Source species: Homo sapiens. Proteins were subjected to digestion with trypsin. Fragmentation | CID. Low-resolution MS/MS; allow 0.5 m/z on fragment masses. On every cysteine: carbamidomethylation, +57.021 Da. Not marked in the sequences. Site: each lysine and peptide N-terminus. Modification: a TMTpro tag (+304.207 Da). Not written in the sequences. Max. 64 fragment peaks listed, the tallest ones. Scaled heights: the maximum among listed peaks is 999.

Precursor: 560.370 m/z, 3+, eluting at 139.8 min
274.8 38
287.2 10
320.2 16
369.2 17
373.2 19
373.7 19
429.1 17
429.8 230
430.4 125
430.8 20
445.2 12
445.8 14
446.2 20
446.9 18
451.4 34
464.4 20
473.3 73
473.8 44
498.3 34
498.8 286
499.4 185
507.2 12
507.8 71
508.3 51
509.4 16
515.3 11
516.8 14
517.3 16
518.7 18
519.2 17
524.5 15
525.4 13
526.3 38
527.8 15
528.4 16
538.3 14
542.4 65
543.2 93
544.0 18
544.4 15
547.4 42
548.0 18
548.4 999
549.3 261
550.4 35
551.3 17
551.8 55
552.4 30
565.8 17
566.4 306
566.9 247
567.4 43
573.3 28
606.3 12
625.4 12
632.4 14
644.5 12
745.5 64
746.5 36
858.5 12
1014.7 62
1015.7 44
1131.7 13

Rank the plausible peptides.
TLLLLSSVPK
Reliability: confident
Next best: nothing close

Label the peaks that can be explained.
y2^2 274.8
b5^2 429.8
y1 451.4
b6-H2O^2 464.4
b6^2 473.3
b7-H2O^2 507.8
y2 548.4
y2 13C 549.3
b8^2 566.4
b4 745.5
b4 13C 746.5
b7-H2O 1014.7
b7-H2O 13C 1015.7

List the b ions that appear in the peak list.
b4, b5, b6 and b8.

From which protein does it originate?
Glucocorticoid receptor (NR3C1, P04150), residues 668 to 677.

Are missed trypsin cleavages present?
No missed sites.